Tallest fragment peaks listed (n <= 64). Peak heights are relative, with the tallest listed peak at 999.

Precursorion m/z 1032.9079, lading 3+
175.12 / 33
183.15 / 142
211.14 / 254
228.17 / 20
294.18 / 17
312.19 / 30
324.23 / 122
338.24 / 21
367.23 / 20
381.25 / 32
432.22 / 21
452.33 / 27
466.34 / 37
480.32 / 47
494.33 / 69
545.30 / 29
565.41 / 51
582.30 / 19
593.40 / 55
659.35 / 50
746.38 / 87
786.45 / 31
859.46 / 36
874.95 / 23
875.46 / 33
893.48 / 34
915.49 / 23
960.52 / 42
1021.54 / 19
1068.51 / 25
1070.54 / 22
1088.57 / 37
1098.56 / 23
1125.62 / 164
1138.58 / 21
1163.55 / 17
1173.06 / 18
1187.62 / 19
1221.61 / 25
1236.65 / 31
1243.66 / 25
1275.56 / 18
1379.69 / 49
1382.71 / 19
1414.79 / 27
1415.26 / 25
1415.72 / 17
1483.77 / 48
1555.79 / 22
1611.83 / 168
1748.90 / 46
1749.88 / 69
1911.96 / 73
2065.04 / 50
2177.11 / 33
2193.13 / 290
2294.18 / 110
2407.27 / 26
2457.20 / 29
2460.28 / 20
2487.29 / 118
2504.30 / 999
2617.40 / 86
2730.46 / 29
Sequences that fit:
1. LGVPLLPLTPAIYHGATEQPIEQLLQER, probability 99%
Formula: C142H230N36O41; Monoisotopic mass: 3095.7019 Da; Error: -0.0 ppm; Intensity explained: 76%; Bond coverage: 17 of 27; Observed mass: 3095.702 Da
Ion assignments: 175.12: y1, 183.15: internal PL-CO, 211.14: internal PL, 294.18: internal PLT-H2O, 312.19: internal PLT, 324.23: internal PLL, 367.23: b4, 432.22: y3, 452.33: a5, 480.32: b5, 545.30: y4, 565.41: a6, 582.30: internal PAIYH, 593.40: b6, 786.45: y6, 874.95: y15 2+, 915.49: y7, 1125.62: y9, 1138.58: y20-H2O 2+, 1236.65: y10-NH3, 1243.66: y22-H2O 2+, 1382.71: y11, 1483.77: y12, 1611.83: y14, 1748.90: y15, 1911.96: y16, 2193.13: y19, 2294.18: y20, 2407.27: y21, 2487.29: y22-NH3, 2504.30: y22, 2617.40: y23, 2730.46: y24

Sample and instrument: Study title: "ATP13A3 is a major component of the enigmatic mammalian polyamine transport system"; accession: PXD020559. The sample under study is from Cricetulus griseus. Sample conditions: strain: CHO cells; material: cells; extract: membrane fraction. Cleavage enzyme: trypsin. The experiment used Q Exactive HF as its mass spectrometer. Multiply charged fragments may be listed at their singly charged m/z, since the data were charge-deconvoluted.